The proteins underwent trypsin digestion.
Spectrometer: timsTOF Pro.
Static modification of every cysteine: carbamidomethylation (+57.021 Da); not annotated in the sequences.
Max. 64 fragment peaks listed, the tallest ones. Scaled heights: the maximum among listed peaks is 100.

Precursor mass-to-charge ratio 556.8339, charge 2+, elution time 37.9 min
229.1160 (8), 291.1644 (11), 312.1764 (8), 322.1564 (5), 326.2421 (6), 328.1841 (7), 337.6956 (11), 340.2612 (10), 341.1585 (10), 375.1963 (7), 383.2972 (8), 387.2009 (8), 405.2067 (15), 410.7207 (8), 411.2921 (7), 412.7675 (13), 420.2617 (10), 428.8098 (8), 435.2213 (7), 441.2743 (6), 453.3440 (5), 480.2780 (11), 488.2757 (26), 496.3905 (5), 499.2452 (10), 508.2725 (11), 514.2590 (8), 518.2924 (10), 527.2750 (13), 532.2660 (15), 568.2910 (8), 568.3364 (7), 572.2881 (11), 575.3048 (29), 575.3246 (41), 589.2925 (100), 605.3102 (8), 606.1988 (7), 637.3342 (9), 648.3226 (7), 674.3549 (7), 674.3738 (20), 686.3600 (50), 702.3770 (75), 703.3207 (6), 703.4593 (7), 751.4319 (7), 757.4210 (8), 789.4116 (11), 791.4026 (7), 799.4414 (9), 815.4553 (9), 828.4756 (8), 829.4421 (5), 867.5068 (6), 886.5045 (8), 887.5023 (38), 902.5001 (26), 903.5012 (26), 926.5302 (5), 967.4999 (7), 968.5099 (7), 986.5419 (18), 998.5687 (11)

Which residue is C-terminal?
The residue is lysine (K).

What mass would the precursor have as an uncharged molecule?
The m/z less the proton mass (1.00728), all multiplied by 2, is 1111.653 Da.

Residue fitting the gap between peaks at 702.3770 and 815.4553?
A gap of 113.0783 fits leucine or isoleucine (L/I), residue mass 113.0841.

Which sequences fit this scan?
LLALLGPSGSGK
Confidence in the match: 99%
Lower-ranked matches: none

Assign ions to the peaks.
291.16 y3, 383.30 a4, 411.29 b4, 435.22 y5, 514.26 y6-H2O, 532.27 y6, 589.29 y7, 702.38 y8, 815.46 y9, 886.50 y10

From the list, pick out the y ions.
y3, y5, y6, y7, y8, y9 and y10.

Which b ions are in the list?
b4.

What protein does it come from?
Sulfate/thiosulfate import ATP-binding protein CysA (cysA, Q9A7X1), residues 30 to 41.

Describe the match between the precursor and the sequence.
Compared with the calculated m/z (556.8373), the error amounts to -6.2 ppm.